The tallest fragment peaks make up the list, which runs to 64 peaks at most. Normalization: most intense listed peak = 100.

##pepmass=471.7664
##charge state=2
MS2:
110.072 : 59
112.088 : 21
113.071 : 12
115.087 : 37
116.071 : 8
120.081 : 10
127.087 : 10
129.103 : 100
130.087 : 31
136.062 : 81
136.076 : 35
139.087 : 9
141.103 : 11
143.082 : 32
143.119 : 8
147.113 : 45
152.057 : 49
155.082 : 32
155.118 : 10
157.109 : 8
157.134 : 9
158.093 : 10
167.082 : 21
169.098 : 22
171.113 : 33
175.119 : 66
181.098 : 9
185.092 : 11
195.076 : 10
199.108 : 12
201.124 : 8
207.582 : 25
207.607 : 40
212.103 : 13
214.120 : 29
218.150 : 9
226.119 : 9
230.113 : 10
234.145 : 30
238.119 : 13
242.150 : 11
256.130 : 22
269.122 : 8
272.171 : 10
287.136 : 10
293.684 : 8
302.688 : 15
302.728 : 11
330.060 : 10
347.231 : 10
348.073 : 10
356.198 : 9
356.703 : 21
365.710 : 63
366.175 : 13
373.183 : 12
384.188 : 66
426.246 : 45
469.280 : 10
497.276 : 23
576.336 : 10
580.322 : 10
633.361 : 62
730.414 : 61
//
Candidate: (ac)-AVPGTQISK - confident
Modifications: acetylation on the N-terminus; Elemental formula: C41H71N11O14; Backbone bonds with an ion: 6 of 8; Protein match: 40S ribosomal protein S3 (crp-10, Q7RV52); Organism: Neurospora crassa; Stretches of unproven order: A1-V2, T5-Q6
Identified fragments: y1-H2O at 129.103; y1-NH3 at 130.087; y1 at 147.113; y2 at 234.145; int(PGT-H2O) at 238.119; int(PGT) at 256.130; int(GTQ) at 287.136; y3 at 347.231; y7-H2O++ at 356.703; y7++ at 365.710; int(PGTQ) at 384.188; int(PGTQI) at 497.276; y5 at 576.336; y6 at 633.361; y7 at 730.414

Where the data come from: The analysed material came from Neurospora crassa. Sample conditions: strain: FGSC 2489; genotype: wild type; medium: Vogel's salts, pre-grown on 2% sucrose; treatment: D-glucose; dose: 2 mM; time: 2 minute; extract: IMAC phosphopeptide enrichment. Protein cleavage by trypsin. The peptides were measured on Q Exactive.